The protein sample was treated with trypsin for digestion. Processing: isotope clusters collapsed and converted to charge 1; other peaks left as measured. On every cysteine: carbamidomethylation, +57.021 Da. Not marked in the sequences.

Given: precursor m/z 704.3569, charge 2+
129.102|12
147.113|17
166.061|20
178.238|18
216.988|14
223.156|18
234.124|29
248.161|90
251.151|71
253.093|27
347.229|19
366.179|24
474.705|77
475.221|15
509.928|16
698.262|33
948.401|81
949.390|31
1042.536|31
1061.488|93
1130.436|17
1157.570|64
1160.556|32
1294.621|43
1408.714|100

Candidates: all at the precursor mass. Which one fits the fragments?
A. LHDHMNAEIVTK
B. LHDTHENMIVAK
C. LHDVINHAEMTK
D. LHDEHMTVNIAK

Answer A: LHDHMNAEIVTK.

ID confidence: almost certain, 99%
Interpreted peaks: 1061.488 = b9, 248.161 = y2, 948.401 = b8, 474.705 = b8^2, 251.151 = b2, 1157.570 = y10, 1294.621 = y11, 1160.556 = b10, 1042.536 = y9, 253.093 = internal HD, 366.179 = b3, 347.229 = y3, 223.156 = a2, 147.113 = y1, 129.102 = y1-H2O